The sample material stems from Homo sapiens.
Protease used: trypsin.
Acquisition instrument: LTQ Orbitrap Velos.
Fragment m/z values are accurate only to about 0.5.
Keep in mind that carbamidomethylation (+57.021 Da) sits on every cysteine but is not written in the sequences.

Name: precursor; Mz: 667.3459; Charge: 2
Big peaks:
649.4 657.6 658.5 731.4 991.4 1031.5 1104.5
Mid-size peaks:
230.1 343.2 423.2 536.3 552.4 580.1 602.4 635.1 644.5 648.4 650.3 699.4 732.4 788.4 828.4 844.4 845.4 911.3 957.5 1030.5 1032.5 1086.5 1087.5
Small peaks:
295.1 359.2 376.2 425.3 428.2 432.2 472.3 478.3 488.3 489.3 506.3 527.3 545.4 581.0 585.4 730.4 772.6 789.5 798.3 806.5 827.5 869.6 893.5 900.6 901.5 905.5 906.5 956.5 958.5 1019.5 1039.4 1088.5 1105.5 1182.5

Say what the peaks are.
* 230.1 = b2
* 295.1 = y2
* 343.2 = b3
* 423.2 = y3
* 478.3 = a4
* 488.3 = b4-H2O
* 489.3 = b4-NH3
* 506.3 = b4
* 536.3 = y4
* 699.4 = y5
* 798.3 = b6
* 828.4 = y6
* 991.4 = y7
* 1039.4 = b8
* 1104.5 = y8
* 1105.5 = y8 isotope

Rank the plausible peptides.
TQLYEYLQNR(+6.02) (0.99)